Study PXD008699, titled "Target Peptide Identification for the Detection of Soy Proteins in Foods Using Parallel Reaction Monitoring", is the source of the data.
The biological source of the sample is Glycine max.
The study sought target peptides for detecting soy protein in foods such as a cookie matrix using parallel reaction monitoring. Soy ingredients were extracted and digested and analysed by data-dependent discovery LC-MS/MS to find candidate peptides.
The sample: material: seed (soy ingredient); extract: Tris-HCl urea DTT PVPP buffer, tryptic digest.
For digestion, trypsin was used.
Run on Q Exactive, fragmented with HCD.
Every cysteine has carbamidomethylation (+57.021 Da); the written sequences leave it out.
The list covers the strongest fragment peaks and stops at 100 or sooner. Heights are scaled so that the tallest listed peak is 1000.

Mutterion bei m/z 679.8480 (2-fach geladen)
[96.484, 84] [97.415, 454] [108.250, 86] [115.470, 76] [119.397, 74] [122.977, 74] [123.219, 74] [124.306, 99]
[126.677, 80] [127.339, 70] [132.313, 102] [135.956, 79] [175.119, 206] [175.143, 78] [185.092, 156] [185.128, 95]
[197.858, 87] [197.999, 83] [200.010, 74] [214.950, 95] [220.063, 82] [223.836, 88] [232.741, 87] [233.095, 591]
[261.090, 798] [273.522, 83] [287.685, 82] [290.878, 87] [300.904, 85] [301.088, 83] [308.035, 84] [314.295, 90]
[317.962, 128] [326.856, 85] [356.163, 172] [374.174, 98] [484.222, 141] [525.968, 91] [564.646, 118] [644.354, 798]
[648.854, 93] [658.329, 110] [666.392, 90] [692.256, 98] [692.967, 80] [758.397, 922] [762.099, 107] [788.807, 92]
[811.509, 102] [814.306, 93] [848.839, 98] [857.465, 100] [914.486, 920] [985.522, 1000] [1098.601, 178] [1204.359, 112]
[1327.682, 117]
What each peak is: 175.119 is y(1) +R, 644.354 is y(5), 758.397 is y(6) +N, 857.465 is y(7) +V, 914.486 is y(8) +G, 985.522 is y(9) +A, 1098.601 is y(10) +I, 261.090 is b(2) +EM, 374.174 is b(3) +I, 356.163 is b(3)-18, 484.222 is b(5)-18, 233.095 is a(2), 185.128 is internal IA
Interpretation: EMIAGVNPCVIR (almost certain)
Chemical formula: C57H99N17O17S2; Monoisotopic mass: 1357.6846 Da; Mass error: -2.3 ppm; Cleavages seen: 7 of 11; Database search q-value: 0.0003; Measured neutral mass: 1357.681 Da; Order taken from the database: E1-M2, P8-I11